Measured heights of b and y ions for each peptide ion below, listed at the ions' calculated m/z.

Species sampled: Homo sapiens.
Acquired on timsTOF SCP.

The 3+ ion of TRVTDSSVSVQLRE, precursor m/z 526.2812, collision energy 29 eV
• 417.246|67 "y(3)"
• 545.304|96 "y(4)"
• 573.299|55 "b(5)"
• 610.810|51 "y(11)^2"
• 644.373|76 "y(5)"
• 731.405|78 "y(6)"
• 747.363|76 "b(7)"
• 830.473|51 "y(7)"
• 846.432|71 "b(8)"
• 917.505|100 "y(8)"
• 933.464|83 "b(9)"

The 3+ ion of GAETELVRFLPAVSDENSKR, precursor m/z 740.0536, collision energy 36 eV
• 252.648|52 "y(4)^2"
• 258.108|46 "b(3)"
• 317.169|50 "y(5)^2"
• 359.156|25 "b(4)"
• 418.199|78 "y(7)^2"
• 428.730|46 "b(8)^2"
• 488.199|38 "b(5)"
• 502.264|32 "b(9)^2"
• 503.252|46 "y(9)^2"
• 504.289|20 "y(4)"
• 551.778|100 "y(10)^2"
• 558.806|58 "b(10)^2"
• 601.283|18 "b(6)"
• 607.332|45 "b(11)^2"
• 642.851|26 "b(12)^2"
• 692.385|67 "b(13)^2"
• 748.358|33 "y(6)"
• 759.905|36 "y(13)^2"
• 809.439|46 "y(14)^2"
• 835.390|65 "y(7)"
• 856.452|57 "b(8)"
• 865.981|44 "y(15)^2"
• 930.502|47 "y(16)^2"
• 934.459|25 "y(8)"
• 981.026|49 "y(17)^2"
• 1003.521|10 "b(9)"
• 1005.496|26 "y(9)"
• 1045.547|32 "y(18)^2"
• 1102.549|10 "y(10)"
• 1116.605|61 "b(10)"

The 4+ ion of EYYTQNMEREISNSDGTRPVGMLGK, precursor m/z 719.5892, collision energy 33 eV
• 293.113|69 "b(2)"
• 351.204|100 "y(7)^2"
• 448.259|52 "y(4)"
• 456.177|25 "b(3)"
• 505.280|56 "y(5)"
• 508.289|77 "y(10)^2"
• 557.224|38 "b(4)"
• 565.803|25 "y(11)^2"
• 608.259|24 "b(9)^2"
• 609.319|30 "y(12)^2"
• 666.340|82 "y(13)^2"
• 672.780|76 "b(10)^2"
• 701.401|51 "y(7)"
• 709.856|93 "y(14)^2"
• 766.398|50 "y(15)^2"
• 799.326|35 "b(6)"
• 857.503|96 "y(8)"
• 1096.033|64 "y(20)^2"

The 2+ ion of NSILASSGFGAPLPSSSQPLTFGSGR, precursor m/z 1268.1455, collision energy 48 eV
• 376.194|100 "y(4)"
• 428.250|88 "b(4)"
• 499.287|80 "b(5)"
• 523.262|67 "y(5)"
• 586.320|76 "b(6)"
• 624.310|78 "y(6)"
• 834.447|22 "y(8)"
• 877.441|38 "b(9)"
• 934.463|17 "b(10)"
• 1005.500|32 "b(11)"
• 1049.537|51 "y(10)"
• 1136.569|61 "y(11)"
• 1215.637|38 "b(13)"
• 1658.850|71 "y(17)"

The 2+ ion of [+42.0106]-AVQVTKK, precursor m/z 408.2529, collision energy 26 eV
• 213.123|25 "b(2)"
• 275.208|55 "y(2)"
• 341.182|48 "b(3)"
• 440.250|4 "b(4)"
• 475.324|100 "y(4)"
• 603.382|100 "y(5)"
• 702.451|38 "y(6)"

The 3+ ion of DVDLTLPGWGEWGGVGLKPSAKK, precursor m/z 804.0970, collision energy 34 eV
• 330.130|56 "b(3)"
• 443.214|47 "b(4)"
• 530.330|28 "y(5)"
• 544.261|51 "b(5)"
• 657.345|34 "b(6)"
• 658.425|24 "y(6)"
• 678.885|53 "y(13)^2"
• 877.473|100 "y(17)^2"
• 934.015|58 "y(18)^2"
• 984.539|53 "y(19)^2"
• 1098.594|72 "y(21)^2"
• 1356.763|27 "y(13)"